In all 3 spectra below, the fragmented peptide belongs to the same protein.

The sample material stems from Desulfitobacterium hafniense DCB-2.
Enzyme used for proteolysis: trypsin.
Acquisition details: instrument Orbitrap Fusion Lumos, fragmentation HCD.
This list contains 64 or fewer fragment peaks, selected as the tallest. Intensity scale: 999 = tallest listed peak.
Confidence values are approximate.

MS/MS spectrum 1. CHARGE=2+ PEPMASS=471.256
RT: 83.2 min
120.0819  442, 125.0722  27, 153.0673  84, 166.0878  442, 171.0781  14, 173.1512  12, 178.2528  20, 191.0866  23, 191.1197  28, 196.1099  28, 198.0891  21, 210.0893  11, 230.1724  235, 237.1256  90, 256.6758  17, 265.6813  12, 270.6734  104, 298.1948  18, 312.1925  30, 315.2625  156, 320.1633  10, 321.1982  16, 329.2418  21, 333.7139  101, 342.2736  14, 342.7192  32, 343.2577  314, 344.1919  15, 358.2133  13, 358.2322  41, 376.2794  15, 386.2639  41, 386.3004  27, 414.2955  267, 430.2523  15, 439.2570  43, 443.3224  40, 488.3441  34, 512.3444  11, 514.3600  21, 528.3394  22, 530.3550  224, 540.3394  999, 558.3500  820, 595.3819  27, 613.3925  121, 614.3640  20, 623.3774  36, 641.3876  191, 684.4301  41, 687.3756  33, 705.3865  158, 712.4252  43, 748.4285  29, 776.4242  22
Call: [TMT6plex]-IAGSM[Oxidation]AF
Probability: 95%
Close rivals: none
Peak identities: [(166.0878, "y1"), (237.1256, "y2"), (343.2577, "b1"), (414.2955, "b2"), (558.3500, "b4"), (705.3865, "b5"), (776.4242, "b6"), (320.1633, "y3-CH4SO"), (540.3394, "b4-H2O"), (641.3876, "b5-CH4SO"), (687.3756, "b5-H2O"), (712.4252, "b6-CH4SO"), (315.2625, "a1"), (386.3004, "a2"), (443.3224, "a3"), (530.3550, "a4"), (748.4285, "a6"), (439.2570, "precursor-CH4SO^2+"), (120.0819, "imm. F"), (230.1724, "intact tag")]

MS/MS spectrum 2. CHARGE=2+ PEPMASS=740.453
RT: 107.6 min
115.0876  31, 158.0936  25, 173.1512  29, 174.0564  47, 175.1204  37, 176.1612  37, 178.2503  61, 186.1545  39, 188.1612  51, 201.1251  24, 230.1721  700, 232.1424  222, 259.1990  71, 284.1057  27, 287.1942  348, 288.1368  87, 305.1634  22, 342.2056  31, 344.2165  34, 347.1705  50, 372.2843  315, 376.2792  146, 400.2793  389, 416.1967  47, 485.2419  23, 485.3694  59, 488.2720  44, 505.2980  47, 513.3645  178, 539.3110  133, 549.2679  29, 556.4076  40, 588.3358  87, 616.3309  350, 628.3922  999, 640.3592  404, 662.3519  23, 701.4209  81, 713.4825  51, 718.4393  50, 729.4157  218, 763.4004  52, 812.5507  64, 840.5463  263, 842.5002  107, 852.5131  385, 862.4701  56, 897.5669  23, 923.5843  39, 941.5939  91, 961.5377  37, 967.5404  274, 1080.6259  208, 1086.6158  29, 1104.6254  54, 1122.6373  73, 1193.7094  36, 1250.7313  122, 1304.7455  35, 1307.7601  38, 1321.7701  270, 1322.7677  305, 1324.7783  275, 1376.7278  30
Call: [TMT6plex]-GIIDLVTM[Dioxidation]K[TMT6plex]
Probability: 90%
Close rivals: none
Peak identities: [(376.2792, "y1"), (539.3110, "y2"), (640.3592, "y3"), (852.5131, "y5"), (967.5404, "y6"), (1080.6259, "y7"), (1193.7094, "y8"), (287.1942, "b1"), (400.2793, "b2"), (513.3645, "b3"), (628.3922, "b4"), (840.5463, "b6"), (941.5939, "b7"), (1104.6254, "b8"), (923.5843, "b7-H2O"), (1086.6158, "b8-H2O"), (259.1990, "a1"), (372.2843, "a2"), (485.3694, "a3"), (812.5507, "a6"), (201.1251, "internal-VT"), (342.2056, "internal-IID"), (230.1721, "intact tag")]

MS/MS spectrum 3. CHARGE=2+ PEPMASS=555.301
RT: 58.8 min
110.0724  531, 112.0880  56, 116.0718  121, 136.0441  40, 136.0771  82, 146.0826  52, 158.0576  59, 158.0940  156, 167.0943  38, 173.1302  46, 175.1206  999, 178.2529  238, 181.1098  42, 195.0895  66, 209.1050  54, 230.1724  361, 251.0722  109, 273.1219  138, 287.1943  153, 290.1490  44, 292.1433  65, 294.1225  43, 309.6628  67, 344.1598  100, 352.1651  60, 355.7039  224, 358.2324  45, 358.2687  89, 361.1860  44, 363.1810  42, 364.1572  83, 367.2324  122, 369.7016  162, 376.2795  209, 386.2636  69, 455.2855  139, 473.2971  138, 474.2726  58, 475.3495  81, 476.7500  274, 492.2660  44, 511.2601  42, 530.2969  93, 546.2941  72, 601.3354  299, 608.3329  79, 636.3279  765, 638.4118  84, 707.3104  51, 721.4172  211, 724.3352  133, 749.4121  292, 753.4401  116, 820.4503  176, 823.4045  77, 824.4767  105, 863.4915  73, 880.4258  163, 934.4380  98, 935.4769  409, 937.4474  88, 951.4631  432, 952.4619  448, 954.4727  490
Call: [TMT6plex]-GVSM[Dioxidation]IADR
Probability: 90%
Close rivals: none
Peak identities: [(175.1206, "y1"), (290.1490, "y2"), (361.1860, "y3"), (474.2726, "y4"), (724.3352, "y6"), (823.4045, "y7"), (287.1943, "b1"), (386.2636, "b2"), (473.2971, "b3"), (636.3279, "b4"), (749.4121, "b5"), (820.4503, "b6"), (935.4769, "b7"), (158.0940, "y1-NH3"), (273.1219, "y2-NH3"), (344.1598, "y3-NH3"), (707.3104, "y6-NH3"), (455.2855, "b3-H2O"), (358.2687, "a2"), (608.3329, "a4"), (721.4172, "a5"), (546.2941, "precursor-H2O^2+"), (364.1572, "internal-SM[Dioxidation]I"), (112.0880, "imm. R-NH3"), (230.1724, "intact tag")]

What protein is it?
Elongation factor G (fusA, B8G1W3).

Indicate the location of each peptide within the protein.
GVSMIADR (147-154), GIIDLVTMK (174-182), IAGSMAF (582-588).

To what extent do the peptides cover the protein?
They cover 24 of 692 residues (3%).